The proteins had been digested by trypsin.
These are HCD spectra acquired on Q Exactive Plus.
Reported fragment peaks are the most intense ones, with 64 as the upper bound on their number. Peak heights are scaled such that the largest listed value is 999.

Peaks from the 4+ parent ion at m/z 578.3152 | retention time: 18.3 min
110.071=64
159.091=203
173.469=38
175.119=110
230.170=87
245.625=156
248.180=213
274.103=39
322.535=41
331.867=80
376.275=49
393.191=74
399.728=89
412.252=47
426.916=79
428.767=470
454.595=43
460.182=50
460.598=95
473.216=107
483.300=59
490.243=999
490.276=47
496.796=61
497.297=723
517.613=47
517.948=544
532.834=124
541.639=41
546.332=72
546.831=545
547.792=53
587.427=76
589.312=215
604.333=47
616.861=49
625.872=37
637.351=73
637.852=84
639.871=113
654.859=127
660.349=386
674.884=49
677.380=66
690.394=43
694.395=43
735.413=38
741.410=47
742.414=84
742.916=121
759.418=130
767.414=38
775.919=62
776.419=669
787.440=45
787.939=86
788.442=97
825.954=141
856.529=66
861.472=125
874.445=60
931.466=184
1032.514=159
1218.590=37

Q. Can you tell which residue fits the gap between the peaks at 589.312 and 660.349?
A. Spacing 71.037 -> alanine (A), residue mass 71.037.

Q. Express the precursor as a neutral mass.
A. That works out to 2309.232 Da: (m/z − 1.00728) × 4.

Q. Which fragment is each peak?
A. {"y1": 175.119, "y3": 393.191, "y4": 490.243, "y4++": 245.625, "y5": 589.312, "y6": 660.349, "y7": 759.418, "y8": 874.445, "y9": 931.466, "y10": 1032.514, "y11": 1218.590, "b1": 587.427, "b4": 856.529, "b4++": 428.767, "b5++": 497.297, "b5+++": 331.867, "b6++": 546.831, "b7++": 639.871, "b7+++": 426.916, "b8++": 690.394, "b8+++": 460.598, "b10++": 776.419, "b10+++": 517.948, "b11++": 825.954, "b12++": 861.472, "y4-NH3": 473.216, "y7-H2O": 741.410, "b10-H2O++": 767.414, "internal-TGD": 274.103, "internal-WTGD": 460.182, "immonium H": 110.071, "immonium W": 159.091, "cleaved tag": 230.170}

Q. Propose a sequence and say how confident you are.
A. {"[TMT6plex]-K[TMT6plex]PGDHVWTGDVAVPMSR": 0.99}

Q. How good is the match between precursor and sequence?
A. -1.7 ppm, based on a calculated m/z of 578.3162.

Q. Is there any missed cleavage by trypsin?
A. None present.

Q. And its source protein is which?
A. D-lactate dehydrogenase (cytochrome) (CTHT_0073400, G0SHU4, Chaetomium thermophilum), residues 475 to 491.